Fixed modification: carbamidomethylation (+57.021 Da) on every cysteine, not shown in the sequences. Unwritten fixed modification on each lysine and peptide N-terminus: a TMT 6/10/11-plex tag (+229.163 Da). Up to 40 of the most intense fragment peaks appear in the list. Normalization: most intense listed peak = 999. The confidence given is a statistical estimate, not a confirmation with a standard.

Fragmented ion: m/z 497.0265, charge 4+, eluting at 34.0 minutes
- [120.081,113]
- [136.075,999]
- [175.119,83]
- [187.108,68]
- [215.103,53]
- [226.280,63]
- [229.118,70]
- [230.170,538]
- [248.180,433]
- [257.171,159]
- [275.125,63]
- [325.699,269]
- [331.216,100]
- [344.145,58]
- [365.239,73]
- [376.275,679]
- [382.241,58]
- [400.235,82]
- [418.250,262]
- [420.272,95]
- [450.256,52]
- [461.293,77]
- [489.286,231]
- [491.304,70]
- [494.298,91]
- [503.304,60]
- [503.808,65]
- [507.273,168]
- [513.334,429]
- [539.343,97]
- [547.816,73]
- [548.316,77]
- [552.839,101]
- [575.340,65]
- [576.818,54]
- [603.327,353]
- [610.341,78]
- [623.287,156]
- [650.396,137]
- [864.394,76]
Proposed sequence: TSANYDVELLHHK
Assignment confidence: 0.99
Modifications: only the fixed ones; Chemical formula: C83[13C]8H143N21[15N]2O26; Calculated mass: 1984.0784 Da; Explained intensity: 74%; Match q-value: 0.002; Protein match: Integrator complex subunit 13 (INTS13, Q9NVM9); Precursor neutral mass: 1984.077 Da; Stretches of unproven order: Y5-D6, E8-L9
Matched peaks:
- [120.081,113] "?"
- [136.075,999] "imm(Y)"
- [175.119,83] "?"
- [187.108,68] "internal DV-CO"
- [215.103,53] "internal DV"
- [226.280,63] "?"
- [229.118,70] "internal VE"
- [230.170,538] "intact tag"
- [248.180,433] "?"
- [257.171,159] "y2++"
- [275.125,63] "internal HH"
- [325.699,269] "y3++"
- [331.216,100] "b1"
- [344.145,58] "internal DVE"
- [365.239,73] "?"
- [376.275,679] "y1"
- [382.241,58] "y4++"
- [400.235,82] "b2-H2O"
- [418.250,262] "b2"
- [420.272,95] "?"
- [450.256,52] "?"
- [461.293,77] "a3"
- [489.286,231] "b3"
- [491.304,70] "?"
- [494.298,91] "y6-H2O++"
- [503.304,60] "y6++"
- [503.808,65] "y6++ iso1"
- [507.273,168] "?"
- [513.334,429] "y2"
- [539.343,97] "?"
- [547.816,73] "?"
- [548.316,77] "?"
- [552.839,101] "y7++"
- [575.340,65] "?"
- [576.818,54] "?"
- [603.327,353] "b4"
- [610.341,78] "?"
- [623.287,156] "?"
- [650.396,137] "y3"
- [864.394,76] "b6-NH3"

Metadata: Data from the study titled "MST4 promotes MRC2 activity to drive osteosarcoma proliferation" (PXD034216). Organism(s): Homo sapiens. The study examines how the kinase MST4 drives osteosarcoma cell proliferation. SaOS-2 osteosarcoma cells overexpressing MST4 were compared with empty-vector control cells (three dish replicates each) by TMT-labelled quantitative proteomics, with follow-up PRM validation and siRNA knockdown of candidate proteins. Sample conditions: strain: SaOS-2; material: osteosarcoma cells; tmt mix: MST4 overexpression and empty vector control, three replicates each. Peptides were generated by digestion with trypsin. Run on Orbitrap Fusion, fragmented with HCD.